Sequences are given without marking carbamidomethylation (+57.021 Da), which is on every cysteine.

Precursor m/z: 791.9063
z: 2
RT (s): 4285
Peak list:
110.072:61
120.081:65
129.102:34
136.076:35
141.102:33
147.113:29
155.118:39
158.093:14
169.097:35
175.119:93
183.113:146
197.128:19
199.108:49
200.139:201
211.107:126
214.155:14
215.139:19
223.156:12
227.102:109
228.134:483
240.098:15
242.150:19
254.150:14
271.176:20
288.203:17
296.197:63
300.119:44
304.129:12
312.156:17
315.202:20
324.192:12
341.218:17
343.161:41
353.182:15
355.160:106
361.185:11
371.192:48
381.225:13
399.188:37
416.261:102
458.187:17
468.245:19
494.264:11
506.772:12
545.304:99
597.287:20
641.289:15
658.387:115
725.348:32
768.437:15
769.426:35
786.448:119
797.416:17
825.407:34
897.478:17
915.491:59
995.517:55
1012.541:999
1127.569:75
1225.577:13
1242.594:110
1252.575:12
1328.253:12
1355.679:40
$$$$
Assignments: 175.119 = y1 +R, 288.203 = y2 +I, 416.261 = y3 +Q, 545.304 = y4 +E, 658.387 = y5 +L, 786.448 = y6 +Q, 915.491 = y7 +E, 1012.541 = y8 +P, 506.772 = y8²⁺, 1127.569 = y9 +D, 1242.594 = y10 +D, 1355.679 = y11 +I, 228.134 = b2 +IN, 341.218 = b3 +I, 158.093 = y1-NH3, 271.176 = y2-NH3, 768.437 = y6-H2O, 769.426 = y6-NH3, 897.478 = y7-H2O, 995.517 = y8-NH3, 1225.577 = y10-NH3, 211.107 = b2-NH3, 324.192 = b3-NH3, 200.139 = a2, 199.108 = internal-PE-CO, 214.155 = internal-QL-CO, 227.102 = internal-PE, 242.150 = internal-QL, 343.161 = internal-NID, 353.182 = internal-EQL-H2O, 355.160 = internal-PEQ, 371.192 = internal-EQL, 458.187 = internal-NIDD, 468.245 = internal-PEQL, 597.287 = internal-PEQLE, 725.348 = internal-PEQLEQ
Sequences that fit: {"INIDDPEQLEQIR": "99%"}
Mods: none; Chemical formula: C67H111N19O25; Calculated mass: 1581.7999 Da; Intensity explained: 79%; Bond coverage: 11 of 12; Protein match: T-complex protein 1 subunit alpha (TCP1, P12612); Neutral mass: 1581.798 Da; Order not shown by the fragments: I1-N2

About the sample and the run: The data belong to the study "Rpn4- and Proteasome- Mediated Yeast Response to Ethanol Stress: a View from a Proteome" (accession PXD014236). Species of origin: Saccharomyces cerevisiae. Recorded for this sample: medium: YPD. The peptides result from digestion with trypsin. These spectra were measured on Q Exactive HF.